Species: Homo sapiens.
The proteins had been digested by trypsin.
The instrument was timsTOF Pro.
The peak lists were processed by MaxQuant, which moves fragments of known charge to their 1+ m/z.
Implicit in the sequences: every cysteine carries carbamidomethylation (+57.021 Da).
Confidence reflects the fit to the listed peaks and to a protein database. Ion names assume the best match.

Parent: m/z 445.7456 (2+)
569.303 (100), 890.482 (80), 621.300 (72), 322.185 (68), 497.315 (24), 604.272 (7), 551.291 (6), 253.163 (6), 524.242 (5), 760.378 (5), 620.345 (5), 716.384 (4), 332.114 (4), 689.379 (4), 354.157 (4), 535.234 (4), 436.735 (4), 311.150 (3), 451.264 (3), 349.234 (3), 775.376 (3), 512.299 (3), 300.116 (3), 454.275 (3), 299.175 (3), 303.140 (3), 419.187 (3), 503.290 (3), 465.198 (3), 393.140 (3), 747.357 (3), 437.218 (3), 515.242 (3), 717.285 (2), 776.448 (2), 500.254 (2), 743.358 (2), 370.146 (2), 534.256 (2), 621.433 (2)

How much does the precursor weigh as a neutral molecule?
889.477 Da, found by subtracting 1.00728 from the m/z and multiplying the difference by 2.

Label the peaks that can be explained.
{"253.163": "b2-17", "300.116": "internal-PSN(deam)", "311.150": "y5(2+)", "322.185": "y2", "349.234": "b3-18", "436.735": "precursor-18(2+)", "437.218": "y3", "454.275": "b4", "524.242": "y4", "551.291": "b5-18", "569.303": "b5", "604.272": "y5-17", "621.300": "y5", "716.384": "b6", "760.378": "y6-17", "890.482": "precursor"}

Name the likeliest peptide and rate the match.
1. LRPSN(deam)FR (high)